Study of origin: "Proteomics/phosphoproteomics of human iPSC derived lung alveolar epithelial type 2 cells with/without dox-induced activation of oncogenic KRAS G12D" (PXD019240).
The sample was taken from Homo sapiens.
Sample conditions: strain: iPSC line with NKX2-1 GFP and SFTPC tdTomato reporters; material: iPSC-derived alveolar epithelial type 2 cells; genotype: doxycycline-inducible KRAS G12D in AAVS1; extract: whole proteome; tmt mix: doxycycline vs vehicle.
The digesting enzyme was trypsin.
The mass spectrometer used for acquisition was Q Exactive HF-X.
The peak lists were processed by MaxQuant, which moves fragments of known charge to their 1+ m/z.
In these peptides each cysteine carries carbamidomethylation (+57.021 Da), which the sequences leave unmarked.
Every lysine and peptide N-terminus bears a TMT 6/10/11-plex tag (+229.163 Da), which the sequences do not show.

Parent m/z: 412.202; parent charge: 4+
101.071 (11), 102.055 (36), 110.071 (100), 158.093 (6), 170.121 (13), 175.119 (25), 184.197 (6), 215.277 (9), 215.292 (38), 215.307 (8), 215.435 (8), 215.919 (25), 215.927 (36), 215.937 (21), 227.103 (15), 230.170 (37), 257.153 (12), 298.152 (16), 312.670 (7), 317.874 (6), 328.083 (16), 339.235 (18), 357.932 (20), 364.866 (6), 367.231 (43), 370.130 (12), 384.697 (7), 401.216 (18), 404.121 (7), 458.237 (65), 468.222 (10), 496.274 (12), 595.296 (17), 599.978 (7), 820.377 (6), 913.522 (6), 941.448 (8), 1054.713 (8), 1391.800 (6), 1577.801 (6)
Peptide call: HEQSGGPEHGPER
Confidence in the match: 99%
Theoretical neutral mass: 1644.7807 Da | Matched intensity: 60% | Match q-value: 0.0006 | Species: Homo sapiens | Order taken from the database: G6-E8, P11-E12
Ions assigned:
| m/z | ion |
|---|---|
| 101.071 | imm(Q) |
| 102.055 | imm(E) |
| 110.071 | imm(H) |
| 158.093 | y1-NH3 |
| 175.119 | y1 |
| 227.103 | internal PE |
| 230.170 | intact tag |
| 298.152 | y5++ |
| 312.670 | b3++ |
| 339.235 | a1 |
| 367.231 | b1 |
| 384.697 | b5++ |
| 401.216 | y3 |
| 458.237 | y4 |
| 468.222 | y9++ |
| 496.274 | b2 |
| 595.296 | y5 |